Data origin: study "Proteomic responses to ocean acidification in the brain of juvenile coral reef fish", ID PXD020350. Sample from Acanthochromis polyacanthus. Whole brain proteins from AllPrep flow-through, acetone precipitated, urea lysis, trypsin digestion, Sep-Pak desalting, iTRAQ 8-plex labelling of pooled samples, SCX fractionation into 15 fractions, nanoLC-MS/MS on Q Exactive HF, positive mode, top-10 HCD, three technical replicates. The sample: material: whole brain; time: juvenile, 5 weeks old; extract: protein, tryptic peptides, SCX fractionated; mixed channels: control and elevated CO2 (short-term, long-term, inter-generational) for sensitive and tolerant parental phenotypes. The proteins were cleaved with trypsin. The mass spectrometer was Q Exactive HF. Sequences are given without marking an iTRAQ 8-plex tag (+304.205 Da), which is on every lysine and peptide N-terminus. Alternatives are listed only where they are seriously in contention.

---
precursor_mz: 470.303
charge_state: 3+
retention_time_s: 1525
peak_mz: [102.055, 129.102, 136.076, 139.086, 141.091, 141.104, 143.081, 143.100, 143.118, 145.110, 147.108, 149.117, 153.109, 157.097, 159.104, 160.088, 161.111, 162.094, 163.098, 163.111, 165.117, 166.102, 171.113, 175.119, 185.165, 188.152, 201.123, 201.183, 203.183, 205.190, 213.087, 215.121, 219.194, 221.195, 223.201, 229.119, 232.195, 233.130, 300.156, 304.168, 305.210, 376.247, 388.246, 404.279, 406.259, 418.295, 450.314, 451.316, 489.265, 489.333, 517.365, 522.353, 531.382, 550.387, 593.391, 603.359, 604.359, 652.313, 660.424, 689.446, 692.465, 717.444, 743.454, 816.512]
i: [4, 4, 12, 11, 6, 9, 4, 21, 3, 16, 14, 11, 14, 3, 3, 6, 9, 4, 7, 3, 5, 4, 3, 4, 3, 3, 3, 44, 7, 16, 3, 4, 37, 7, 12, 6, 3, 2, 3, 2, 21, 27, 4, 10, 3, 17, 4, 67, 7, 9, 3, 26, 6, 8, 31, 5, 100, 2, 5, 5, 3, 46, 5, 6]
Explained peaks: 143.08 (internal-AA); 143.12 (internal-VA-CO); 171.11 (internal-VA); 201.12 (internal-LD-CO); 229.12 (internal-LD); 305.21 (tag ion); 376.25 (b(1)); 451.32 (y(1)); 489.33 (b(2)); 522.35 (y(2)); 593.39 (y(3)); 604.36 (b(3)); 689.45 (a(4)); 692.47 (y(4)); 717.44 (b(4)); 816.51 (b(5))
ID: ALDLVAAK (99%)
Modified residues: only the fixed ones
Bond coverage: 7 of 7
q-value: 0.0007